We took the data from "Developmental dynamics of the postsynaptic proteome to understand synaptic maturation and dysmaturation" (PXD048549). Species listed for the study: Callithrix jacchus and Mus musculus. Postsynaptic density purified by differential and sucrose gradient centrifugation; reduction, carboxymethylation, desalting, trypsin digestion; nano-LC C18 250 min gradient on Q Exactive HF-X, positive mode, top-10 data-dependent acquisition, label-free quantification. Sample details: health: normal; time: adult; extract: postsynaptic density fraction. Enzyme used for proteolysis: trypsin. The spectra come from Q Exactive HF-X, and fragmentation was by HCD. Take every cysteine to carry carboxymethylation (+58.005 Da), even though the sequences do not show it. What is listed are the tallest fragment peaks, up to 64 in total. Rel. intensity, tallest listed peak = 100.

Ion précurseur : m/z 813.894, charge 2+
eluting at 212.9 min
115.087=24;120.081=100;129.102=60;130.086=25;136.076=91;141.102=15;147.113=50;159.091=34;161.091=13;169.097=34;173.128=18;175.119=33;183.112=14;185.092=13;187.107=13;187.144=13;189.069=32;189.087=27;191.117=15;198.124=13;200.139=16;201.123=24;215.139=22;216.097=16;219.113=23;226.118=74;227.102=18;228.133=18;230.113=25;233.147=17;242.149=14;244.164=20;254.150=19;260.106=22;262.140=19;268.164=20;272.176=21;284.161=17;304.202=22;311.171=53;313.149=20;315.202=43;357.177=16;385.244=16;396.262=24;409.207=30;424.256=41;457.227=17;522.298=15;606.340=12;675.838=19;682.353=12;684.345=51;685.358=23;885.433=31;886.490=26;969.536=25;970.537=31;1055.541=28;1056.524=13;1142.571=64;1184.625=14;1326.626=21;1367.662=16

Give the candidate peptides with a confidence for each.
MGAPQSGLAEYLFDK (99%)

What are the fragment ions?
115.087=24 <n/a>;120.081=100 <immonium F>;129.102=60 <y_1-18>;130.086=25 <y_1-17>;136.076=91 <immonium Y>;141.102=15 <n/a>;147.113=50 <y_1>;159.091=34 <n/a>;161.091=13 <n/a>;169.097=34 <n/a>;173.128=18 <n/a>;175.119=33 <n/a>;183.112=14 <n/a>;185.092=13 <n/a>;187.107=13 <n/a>;187.144=13 <n/a>;189.069=32 <b_2>;189.087=27 <n/a>;191.117=15 <n/a>;198.124=13 <n/a>;200.139=16 <n/a>;201.123=24 <n/a>;215.139=22 <n/a>;216.097=16 <n/a>;219.113=23 <n/a>;226.118=74 <internal-GAP>;227.102=18 <n/a>;228.133=18 <n/a>;230.113=25 <n/a>;233.147=17 <n/a>;242.149=14 <internal-GLA>;244.164=20 <n/a>;254.150=19 <n/a>;260.106=22 <b_3>;262.140=19 <y_2>;268.164=20 <n/a>;272.176=21 <n/a>;284.161=17 <n/a>;304.202=22 <n/a>;311.171=53 <n/a>;313.149=20 <internal-PQS>;315.202=43 <n/a>;357.177=16 <n/a>;385.244=16 <n/a>;396.262=24 <n/a>;409.207=30 <y_3>;424.256=41 <n/a>;457.227=17 <n/a>;522.298=15 <n/a>;606.340=12 <n/a>;675.838=19 <y_12-17(2+)>;682.353=12 <n/a>;684.345=51 <y_12(2+)>;685.358=23 <y_5>;885.433=31 <y_7>;886.490=26 <n/a>;969.536=25 <n/a>;970.537=31 <n/a>;1055.541=28 <y_9>;1056.524=13 <n/a>;1142.571=64 <y_10>;1184.625=14 <n/a>;1326.626=21 <n/a>;1367.662=16 <n/a>